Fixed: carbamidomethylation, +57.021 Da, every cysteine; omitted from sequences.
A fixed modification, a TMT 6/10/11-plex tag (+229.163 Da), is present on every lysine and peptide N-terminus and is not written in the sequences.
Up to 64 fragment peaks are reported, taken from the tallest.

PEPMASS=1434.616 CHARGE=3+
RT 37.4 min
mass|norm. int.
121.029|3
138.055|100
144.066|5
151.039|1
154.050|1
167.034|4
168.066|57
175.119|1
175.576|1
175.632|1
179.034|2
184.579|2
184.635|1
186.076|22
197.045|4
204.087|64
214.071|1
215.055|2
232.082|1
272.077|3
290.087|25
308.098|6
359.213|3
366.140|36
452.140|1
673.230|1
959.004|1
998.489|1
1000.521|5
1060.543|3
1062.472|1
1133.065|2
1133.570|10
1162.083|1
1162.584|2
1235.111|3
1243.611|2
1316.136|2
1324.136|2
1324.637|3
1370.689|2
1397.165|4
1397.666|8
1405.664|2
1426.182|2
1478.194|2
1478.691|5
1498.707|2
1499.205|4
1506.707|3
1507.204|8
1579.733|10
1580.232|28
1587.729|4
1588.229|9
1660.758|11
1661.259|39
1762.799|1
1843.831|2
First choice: none found

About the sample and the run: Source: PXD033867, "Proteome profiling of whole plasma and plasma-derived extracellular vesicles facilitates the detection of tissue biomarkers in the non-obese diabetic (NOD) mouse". Sample origin: Mus musculus. Plasma depleted of albumin, transferrin and IgG, TMT 10-plex labelled, peptides fractionated by HiRIEF (IPG 3-10), then LC-MS/MS on Q Exactive HF. Recorded for this sample: strain: NOD; fraction: HiRIEF fraction 02. Digestion protease: trypsin. MS/MS on Q Exactive HF, fragmentation by HCD.